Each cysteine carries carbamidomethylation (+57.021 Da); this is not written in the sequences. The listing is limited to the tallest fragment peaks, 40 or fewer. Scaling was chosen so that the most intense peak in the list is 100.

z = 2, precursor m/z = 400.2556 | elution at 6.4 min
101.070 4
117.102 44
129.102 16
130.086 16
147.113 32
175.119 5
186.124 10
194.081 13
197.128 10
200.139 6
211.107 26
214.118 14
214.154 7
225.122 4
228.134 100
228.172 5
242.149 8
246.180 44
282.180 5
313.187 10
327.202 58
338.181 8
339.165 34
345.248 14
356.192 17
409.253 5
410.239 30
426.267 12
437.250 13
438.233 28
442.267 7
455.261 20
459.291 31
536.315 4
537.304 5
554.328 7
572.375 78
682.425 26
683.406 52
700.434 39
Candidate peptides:
1) VQINVVK - 0.99
Molecular formula: C36H66N10O10
Calculated mass: 798.4963 Da
Mass error: +0.4 ppm
Share of listed intensity explained: 79%
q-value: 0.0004
Neutral mass: 798.497 Da
Annotated peaks: 101.070 = imm Q; 129.102 = y1-H2O+; 130.086 = y1-NH3+; 147.113 = y1+; 186.124 = internal-NV-CO; 200.139 = a2+; 211.107 = b2-NH3+; 214.118 = internal-NV; 214.154 = internal-QI-CO; 228.134 = b2+; 228.172 = y2-H2O+; 242.149 = internal-QI; 246.180 = y2+; 313.187 = internal-NVV; 327.202 = internal-INV; 345.248 = y3+; 356.192 = internal-QIN; 426.267 = internal-INVV; 437.250 = b4-H2O+; 438.233 = b4-NH3+; 442.267 = y4-NH3+; 455.261 = b4+; 459.291 = y4+; 536.315 = b5-H2O+; 537.304 = b5-NH3+; 554.328 = b5+; 572.375 = y5+; 683.406 = y6-NH3+; 700.434 = y6+

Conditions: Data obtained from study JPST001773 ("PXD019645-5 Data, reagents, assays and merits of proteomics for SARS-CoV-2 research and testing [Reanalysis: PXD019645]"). Cell lysate digested and fractionated offline (about 48 fractions); fractions analysed by LC-MS/MS on an Orbitrap Fusion Lumos, processed with MaxQuant. Proteins were subjected to digestion with trypsin. Instrument used: Orbitrap Fusion Lumos.